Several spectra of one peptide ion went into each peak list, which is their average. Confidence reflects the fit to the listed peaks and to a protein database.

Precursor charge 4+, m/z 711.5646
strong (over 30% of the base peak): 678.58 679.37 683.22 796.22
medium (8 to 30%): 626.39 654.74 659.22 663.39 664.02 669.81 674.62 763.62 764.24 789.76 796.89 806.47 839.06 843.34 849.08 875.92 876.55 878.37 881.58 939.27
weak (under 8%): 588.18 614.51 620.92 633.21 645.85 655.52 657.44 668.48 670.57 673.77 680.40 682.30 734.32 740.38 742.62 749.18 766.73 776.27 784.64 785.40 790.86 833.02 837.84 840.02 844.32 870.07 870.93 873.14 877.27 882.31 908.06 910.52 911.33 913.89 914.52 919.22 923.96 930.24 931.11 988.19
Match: NSQKPANEDS[Phospho]DDDSWSKEDKINIK
Confidence: about even
Runners-up: NSQKPANEDSDDDSWS[Phospho]KEDKINIK - less likely; NSQKPANEDSDDDS[Phospho]WSKEDKINIK - less likely
Ion assignments (top candidate):
b6	626.39
y16 3+	659.22
y11 2+	674.62
y13 2+	789.76
y20 3+	796.22
b15-H2O 2+	876.55
y15-H3PO4 2+ or y22 3+	881.58

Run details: In terms of species, the sample is from Plasmodium falciparum. The data were collected using CID fragmentation. The fragment scans are low resolution (about ±0.5 m/z).